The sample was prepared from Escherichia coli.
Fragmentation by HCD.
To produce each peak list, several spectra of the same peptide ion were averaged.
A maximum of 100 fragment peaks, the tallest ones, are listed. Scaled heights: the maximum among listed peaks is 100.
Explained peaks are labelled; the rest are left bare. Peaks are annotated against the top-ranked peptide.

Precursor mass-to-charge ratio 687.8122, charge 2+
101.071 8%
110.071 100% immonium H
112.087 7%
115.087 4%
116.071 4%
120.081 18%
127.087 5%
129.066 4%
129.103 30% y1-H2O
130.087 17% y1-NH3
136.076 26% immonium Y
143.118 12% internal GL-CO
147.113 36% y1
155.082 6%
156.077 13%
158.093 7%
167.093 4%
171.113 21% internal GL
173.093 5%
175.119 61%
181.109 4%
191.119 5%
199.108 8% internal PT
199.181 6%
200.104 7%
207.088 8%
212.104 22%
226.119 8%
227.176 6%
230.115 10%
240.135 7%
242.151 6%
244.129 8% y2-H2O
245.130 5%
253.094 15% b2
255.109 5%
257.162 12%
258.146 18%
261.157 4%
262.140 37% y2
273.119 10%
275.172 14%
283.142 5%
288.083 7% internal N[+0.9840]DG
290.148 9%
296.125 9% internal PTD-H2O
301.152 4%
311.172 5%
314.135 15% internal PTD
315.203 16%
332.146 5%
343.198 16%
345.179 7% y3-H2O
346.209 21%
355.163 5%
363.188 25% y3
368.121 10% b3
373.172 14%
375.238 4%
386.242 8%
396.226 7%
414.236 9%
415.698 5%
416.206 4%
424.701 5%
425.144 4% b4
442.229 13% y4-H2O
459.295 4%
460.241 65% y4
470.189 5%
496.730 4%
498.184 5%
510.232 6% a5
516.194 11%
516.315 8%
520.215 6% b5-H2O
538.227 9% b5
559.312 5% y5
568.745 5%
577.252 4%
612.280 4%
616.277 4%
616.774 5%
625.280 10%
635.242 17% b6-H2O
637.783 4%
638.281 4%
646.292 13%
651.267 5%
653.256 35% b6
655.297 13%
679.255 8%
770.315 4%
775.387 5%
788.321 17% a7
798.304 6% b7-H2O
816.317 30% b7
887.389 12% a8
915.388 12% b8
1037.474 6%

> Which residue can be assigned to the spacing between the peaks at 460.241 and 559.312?
The peaks are 99.071 apart, matching valine (V) with residue mass 99.068.

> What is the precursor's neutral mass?
The calculation (m/z − 1.00728) × 2 returns 1373.610 Da.

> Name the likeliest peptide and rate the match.
HN[+0.9840]DGLDYVPTDK, almost certain, 99%

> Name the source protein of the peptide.
Peptide transporter CstA (cstA, P15078), residues 74 to 85.

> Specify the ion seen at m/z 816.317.
m/z 816.317 is identified as b7, representing the first 7 residues (HNDGLDY), charge 1+.

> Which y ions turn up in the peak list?
y1, y2, y3, y4 and y5.